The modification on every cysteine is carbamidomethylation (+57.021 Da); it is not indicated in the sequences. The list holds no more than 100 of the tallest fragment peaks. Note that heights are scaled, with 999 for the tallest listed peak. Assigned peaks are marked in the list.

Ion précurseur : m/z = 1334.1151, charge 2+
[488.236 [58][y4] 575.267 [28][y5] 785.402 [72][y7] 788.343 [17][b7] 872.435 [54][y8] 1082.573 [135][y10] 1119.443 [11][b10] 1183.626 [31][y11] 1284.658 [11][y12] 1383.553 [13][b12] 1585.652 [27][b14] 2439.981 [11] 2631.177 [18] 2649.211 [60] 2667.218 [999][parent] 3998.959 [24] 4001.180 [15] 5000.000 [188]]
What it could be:
* IDTTDNQSDETYTTPISPLSPEDK [0.90]
PTMs: none | Chemical formula: C112H175N27O48 | Precursor mass error: +2.8 ppm | Bonds covered: 9 of 23 | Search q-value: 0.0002

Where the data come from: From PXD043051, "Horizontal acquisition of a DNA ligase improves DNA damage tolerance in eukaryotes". Sampled organism(s): Adineta vaga. Sample conditions: material: whole animal soluble protein extract. The digestion used trypsin. Spectra were acquired on timsTOF Pro.